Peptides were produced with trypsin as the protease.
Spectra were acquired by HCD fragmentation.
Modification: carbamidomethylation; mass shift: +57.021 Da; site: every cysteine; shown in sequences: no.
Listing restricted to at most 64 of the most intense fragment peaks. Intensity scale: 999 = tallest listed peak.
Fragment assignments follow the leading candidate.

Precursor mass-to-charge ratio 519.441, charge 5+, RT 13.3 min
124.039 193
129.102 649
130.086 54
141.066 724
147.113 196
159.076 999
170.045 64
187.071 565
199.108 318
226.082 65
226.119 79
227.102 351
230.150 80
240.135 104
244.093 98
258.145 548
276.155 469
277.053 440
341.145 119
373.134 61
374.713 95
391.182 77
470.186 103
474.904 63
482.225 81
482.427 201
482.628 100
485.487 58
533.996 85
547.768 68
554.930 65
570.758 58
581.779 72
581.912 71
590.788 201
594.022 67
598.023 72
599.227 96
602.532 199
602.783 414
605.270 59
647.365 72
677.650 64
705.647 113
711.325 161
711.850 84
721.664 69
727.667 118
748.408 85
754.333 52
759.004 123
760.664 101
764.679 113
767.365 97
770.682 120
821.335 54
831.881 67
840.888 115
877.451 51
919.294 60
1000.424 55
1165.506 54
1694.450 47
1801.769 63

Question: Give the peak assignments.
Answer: y1+ at 147.11; y2+ at 276.16; y3+ at 391.18; y5+ at 647.37; y6+ at 748.41; y6++ at 374.71; y7+ at 877.45; y10++ at 590.79; y12++ at 711.85; y12+++ at 474.90; y14++ at 840.89; y18+++ at 727.67; y19+++ at 770.68; y20^5 at 482.23; b2+ at 187.07; y1-H2O+ at 129.10; y1-NH3+ at 130.09; y2-H2O+ at 258.15; y10-H2O++ at 581.78; y13-H2O++ at 767.37; y14-H2O++ at 831.88; a2+ at 159.08; internal-PEN at 341.15; internal-ENE at 373.13; internal-EPEN at 470.19; internal-PENEE at 599.23; y20^5 13C at 482.43; y20^5 13C2 at 482.63

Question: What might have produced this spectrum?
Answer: GEPENEEKEENKSSEETKKDEK - almost certain, 99%